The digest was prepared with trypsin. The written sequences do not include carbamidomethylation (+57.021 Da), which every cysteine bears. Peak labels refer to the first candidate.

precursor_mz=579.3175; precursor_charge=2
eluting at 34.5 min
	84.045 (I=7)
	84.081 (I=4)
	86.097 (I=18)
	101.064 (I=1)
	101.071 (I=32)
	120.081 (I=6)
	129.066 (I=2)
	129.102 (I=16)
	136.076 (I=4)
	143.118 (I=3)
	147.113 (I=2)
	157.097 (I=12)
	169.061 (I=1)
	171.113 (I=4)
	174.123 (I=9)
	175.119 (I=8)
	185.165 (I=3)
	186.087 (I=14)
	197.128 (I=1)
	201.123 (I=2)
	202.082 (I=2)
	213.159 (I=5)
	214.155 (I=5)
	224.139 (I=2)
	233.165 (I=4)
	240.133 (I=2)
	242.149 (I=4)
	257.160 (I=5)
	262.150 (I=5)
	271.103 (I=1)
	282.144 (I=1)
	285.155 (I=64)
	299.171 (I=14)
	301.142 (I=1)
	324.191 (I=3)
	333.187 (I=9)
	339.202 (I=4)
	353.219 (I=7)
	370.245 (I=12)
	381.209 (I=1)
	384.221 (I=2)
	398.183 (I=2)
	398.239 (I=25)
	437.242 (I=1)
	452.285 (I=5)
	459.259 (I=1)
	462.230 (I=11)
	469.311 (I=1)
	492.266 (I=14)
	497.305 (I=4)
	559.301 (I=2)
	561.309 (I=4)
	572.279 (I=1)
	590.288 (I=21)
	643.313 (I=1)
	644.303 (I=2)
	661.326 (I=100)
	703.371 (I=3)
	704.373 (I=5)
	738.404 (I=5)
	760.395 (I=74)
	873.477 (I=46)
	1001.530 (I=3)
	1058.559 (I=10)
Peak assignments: 661.326 = y6 | 760.395 = y7 | 285.155 = b3 | 873.477 = y8 | 101.071 = imm(Q) | 398.239 = b4 | 590.288 = y5 | 86.097 = imm(L/I) | 129.102 = a2 | 492.266 = y9-H2O²⁺ | 186.087 = internal GQ | 299.171 = internal GQL | 370.245 = a4 | 157.097 = b2 | 462.230 = y4 | 1058.559 = y10 | 333.187 = y3 | 175.119 = y1 | 84.045 = imm(E-H2O) | 262.150 = y2 | 257.160 = a3 | 214.155 = internal QL-CO | 213.159 = internal LV | 497.305 = b5 | 171.113 = internal VA | 242.149 = internal QL | 185.165 = internal LV-CO | 143.118 = internal VA-CO | 1001.530 = y9 | 644.303 = y6-NH3 | 572.279 = y5-H2O | 469.311 = a5 | 643.313 = y6-H2O | 437.242 = y8²⁺ | 381.209 = b4-NH3
Peptide candidates:
1. VGQLVAQEASR - almost certain
Modified residues: none
Formula: C48H84N16O17
Bonds covered: 10 of 10
Measured neutral mass: 1156.620 Da